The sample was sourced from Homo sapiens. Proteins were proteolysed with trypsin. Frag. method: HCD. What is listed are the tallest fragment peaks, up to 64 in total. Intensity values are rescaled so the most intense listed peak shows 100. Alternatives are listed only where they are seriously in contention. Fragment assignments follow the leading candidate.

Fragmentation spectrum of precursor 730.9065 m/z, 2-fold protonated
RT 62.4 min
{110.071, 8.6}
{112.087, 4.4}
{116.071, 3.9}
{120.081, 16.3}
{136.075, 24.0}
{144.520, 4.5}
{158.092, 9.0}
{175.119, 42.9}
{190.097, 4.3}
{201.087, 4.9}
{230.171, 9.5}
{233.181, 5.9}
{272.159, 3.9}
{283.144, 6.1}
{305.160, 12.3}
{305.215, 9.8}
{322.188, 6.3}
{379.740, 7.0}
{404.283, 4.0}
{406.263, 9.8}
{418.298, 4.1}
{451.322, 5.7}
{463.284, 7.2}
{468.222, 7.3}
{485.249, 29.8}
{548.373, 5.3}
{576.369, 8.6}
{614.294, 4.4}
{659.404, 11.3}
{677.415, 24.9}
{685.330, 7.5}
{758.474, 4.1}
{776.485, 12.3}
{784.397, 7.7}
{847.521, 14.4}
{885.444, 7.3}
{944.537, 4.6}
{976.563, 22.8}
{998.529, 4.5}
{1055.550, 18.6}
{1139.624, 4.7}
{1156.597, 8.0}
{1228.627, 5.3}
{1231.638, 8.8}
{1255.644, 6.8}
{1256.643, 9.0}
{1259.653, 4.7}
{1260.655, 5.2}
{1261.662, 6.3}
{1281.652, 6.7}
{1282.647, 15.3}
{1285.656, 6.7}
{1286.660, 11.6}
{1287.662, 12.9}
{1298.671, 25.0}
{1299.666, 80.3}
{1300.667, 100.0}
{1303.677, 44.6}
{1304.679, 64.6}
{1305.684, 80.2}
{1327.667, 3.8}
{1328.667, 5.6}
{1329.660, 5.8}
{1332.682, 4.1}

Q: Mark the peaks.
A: 175.119 [y1], 322.188 [y2], 485.249 [y3], 614.294 [y4], 685.330 [y5], 784.397 [y6], 885.444 [y7], 998.529 [y8], 1055.550 [y9], 406.263 [b1], 463.284 [b2], 576.369 [b3], 677.415 [b4], 776.485 [b5], 847.521 [b6], 976.563 [b7], 1139.624 [b8], 158.092 [y1-NH3], 305.160 [y2-NH3], 468.222 [y3-NH3], 659.404 [b4-H2O], 758.474 [b5-H2O], 548.373 [a3], 272.159 [int. GLT], 112.087 [imm. R-NH3], 120.081 [imm. F], 136.075 [imm. Y], 305.215 [tag ion]

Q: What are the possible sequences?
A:
1) [+304.2071]-TGLTVAEYFR - 99%

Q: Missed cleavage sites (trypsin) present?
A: There are none.

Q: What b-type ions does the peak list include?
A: b1, b2, b3, b4, b5, b6, b7 and b8.